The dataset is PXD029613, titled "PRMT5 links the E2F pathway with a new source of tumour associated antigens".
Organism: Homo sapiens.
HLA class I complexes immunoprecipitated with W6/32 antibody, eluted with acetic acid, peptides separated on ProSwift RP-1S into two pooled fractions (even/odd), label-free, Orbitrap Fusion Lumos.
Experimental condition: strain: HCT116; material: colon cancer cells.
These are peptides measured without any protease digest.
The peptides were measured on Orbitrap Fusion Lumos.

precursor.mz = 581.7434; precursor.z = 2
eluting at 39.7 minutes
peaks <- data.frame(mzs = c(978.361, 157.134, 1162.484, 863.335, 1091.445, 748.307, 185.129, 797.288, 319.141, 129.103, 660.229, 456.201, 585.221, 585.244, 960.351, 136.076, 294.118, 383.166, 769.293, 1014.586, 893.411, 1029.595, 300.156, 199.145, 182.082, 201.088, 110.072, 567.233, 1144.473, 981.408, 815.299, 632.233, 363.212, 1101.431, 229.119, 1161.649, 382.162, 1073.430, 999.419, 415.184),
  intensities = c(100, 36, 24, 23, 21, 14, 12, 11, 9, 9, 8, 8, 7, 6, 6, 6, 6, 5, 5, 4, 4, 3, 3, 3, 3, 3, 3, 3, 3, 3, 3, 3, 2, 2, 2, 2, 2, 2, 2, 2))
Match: ALDDYEHHY
Probability correct: 0.99
Molecular formula: C52H67N13O18
Monoisotopic mass: 1161.4727 Da
Matched intensity: 77%
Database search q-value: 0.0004
Protein match: Zinc finger protein 511 (ZNF511, Q8NB15)
Organism: Homo sapiens
Neutral mass: 1161.472 Da
Assigned peaks: y1 182.082, y2 319.141, y3 456.201, y4 585.244, y5 748.307, y6 863.335, y7 978.361, y8 1091.445, b2 185.129, b3 300.156, b4 415.184, b8 981.408, y4-H2O 567.233, y7-H2O 960.351, y8-H2O 1073.430, a2 157.134, parent 1162.484, internal-LD 229.119, immonium H 110.072, immonium Y 136.076